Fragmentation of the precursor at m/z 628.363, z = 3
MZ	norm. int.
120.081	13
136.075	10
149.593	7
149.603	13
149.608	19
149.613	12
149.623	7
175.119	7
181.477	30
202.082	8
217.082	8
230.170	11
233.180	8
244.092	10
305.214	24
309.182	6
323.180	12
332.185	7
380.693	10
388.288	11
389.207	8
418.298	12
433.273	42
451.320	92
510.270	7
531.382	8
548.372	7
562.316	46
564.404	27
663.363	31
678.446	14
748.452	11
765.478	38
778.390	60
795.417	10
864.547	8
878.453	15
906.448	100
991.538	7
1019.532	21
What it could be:
1. (tmtpro)-QETDQLVSNLK(tmtpro) | 99%
Formula: C69[13C]14H141N17[15N]4O27 | Monoisotopic mass: 1882.0657 Da | Matched intensity: 71% | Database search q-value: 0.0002 | Protein: Unconventional myosin-Va (Myo5a, Q99104) | Position in protein: 1018-1028 | Taxon: Mus musculus
Interpreted peaks: {"internal-SN": 202.082, "internal-TD": 217.082, "internal-DQ": 244.092, "cleaved tag": 305.214, "b1": 433.273, "y1": 451.320, "b2": 562.316, "y2": 564.404, "b3": 663.363, "y3": 678.446, "y4-NH3": 748.452, "y4": 765.478, "b4": 778.390, "y5": 864.547, "a5": 878.453, "b5": 906.448, "a6": 991.538, "b6": 1019.532}

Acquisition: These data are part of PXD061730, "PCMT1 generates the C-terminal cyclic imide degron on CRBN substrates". Species listed for the study: Homo sapiens and Mus musculus. Conditions of this sample: run type: fraction series; material: hippocampus; tmt channels: wild type and Crbn knockout mice (4 each); fraction: 4. Enzyme: trypsin. MS2 spectra: HCD, acquired on Orbitrap Eclipse.